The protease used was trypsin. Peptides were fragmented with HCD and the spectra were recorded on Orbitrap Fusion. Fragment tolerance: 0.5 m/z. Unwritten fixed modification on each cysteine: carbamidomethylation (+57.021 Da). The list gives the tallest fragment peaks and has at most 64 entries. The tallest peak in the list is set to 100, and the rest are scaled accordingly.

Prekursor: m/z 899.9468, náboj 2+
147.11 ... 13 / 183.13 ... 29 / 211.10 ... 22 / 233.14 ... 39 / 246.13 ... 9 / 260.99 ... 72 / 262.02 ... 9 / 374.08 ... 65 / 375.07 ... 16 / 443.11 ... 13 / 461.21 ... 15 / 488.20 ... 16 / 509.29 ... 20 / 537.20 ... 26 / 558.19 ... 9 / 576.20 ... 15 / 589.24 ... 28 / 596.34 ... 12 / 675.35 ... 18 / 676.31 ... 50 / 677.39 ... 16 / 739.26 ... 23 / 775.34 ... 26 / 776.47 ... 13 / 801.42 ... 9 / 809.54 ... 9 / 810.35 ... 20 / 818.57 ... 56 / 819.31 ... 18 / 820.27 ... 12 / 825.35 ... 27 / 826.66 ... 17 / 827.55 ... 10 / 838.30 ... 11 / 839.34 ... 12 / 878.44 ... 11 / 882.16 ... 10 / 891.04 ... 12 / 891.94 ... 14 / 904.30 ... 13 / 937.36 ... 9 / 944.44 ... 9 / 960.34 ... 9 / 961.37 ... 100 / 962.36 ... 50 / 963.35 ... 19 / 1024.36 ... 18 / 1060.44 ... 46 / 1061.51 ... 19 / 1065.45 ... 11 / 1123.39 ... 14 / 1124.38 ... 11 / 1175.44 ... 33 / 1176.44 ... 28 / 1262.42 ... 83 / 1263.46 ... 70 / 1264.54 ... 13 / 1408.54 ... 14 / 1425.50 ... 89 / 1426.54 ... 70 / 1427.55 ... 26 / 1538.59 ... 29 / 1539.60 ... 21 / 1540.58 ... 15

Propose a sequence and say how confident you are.
YPIYSDVGEVSTNNLK
Certainty: near certain, 99%
Other possibilities: none

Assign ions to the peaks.
| m/z | ion |
|---|---|
| 147.11 | y1 |
| 233.14 | a2 |
| 260.99 | b2 |
| 374.08 | y3 or b3 |
| 488.20 | y4 |
| 537.20 | b4 |
| 589.24 | y5 |
| 676.31 | y6 |
| 677.39 | y6 isotope |
| 739.26 | b6 |
| 775.34 | y7 |
| 776.47 | y7 isotope |
| 810.35 | a7 |
| 818.57 | y15²⁺ |
| 838.30 | b7 |
| 891.04 | parent-H2O²⁺ |
| 904.30 | y8 |
| 961.37 | y9 |
| 962.36 | y9 isotope |
| 1024.36 | b9 |
| 1060.44 | y10 |
| 1061.51 | y10 isotope |
| 1123.39 | b10 |
| 1124.38 | b10 isotope |
| 1175.44 | y11 |
| 1176.44 | y11 isotope |
| 1262.42 | y12 |
| 1263.46 | y12 isotope |
| 1408.54 | b13-NH3 or y13-NH3 |
| 1425.50 | y13 or b13 |
| 1538.59 | y14 |
| 1539.60 | b14 |
| 1540.58 | b14 isotope |